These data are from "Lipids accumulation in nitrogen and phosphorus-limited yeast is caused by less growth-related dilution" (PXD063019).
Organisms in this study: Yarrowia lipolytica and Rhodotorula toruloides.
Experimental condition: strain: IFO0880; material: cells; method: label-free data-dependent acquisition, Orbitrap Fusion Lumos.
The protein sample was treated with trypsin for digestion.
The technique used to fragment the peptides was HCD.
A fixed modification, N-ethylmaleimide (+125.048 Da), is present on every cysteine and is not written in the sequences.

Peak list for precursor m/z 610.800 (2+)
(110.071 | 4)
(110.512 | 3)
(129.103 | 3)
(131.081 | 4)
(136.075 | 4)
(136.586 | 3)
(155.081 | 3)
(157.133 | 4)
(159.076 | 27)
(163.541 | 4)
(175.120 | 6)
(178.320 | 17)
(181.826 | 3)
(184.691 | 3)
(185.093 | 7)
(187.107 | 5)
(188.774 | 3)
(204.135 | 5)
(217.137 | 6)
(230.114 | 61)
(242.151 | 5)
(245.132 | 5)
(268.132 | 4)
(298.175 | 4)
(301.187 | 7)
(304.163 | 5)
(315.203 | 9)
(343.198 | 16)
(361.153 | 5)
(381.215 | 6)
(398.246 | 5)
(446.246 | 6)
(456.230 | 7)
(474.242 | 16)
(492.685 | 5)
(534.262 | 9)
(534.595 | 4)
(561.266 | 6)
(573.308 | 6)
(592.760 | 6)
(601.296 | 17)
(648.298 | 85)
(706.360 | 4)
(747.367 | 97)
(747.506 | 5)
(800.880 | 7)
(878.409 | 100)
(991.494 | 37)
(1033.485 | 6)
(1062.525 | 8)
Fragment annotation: 175.12: y1 | 304.16: y2 | 561.27: y4 | 648.30: y5 | 747.37: y6 | 878.41: y7 | 991.49: y8 | 1062.53: y9 | 159.08: b2 | 230.11: b3 | 343.20: b4 | 474.24: b5 | 573.31: b6 | 456.23: b5-H2O | 131.08: a2 | 315.20: a4 | 446.25: a5 | 187.11: int. VS | 217.14: int. LM-CO | 242.15: int. GAL | 245.13: int. LM
Proposed peptide: TGALMVSQEER, 99%
Modified residues: none | Molecular formula: C49H85N15O19S | Calculated monoisotopic mass: 1219.5867 Da | Bond coverage: 8 of 10 | Protein: N(6)-L-threonylcarbamoyladenine synthase (FGENESH: predicted gene_5.292, A0A0K3CI45) | Protein positions: 280-290 | Residues the ladder does not order: T1-G2, Q8-E9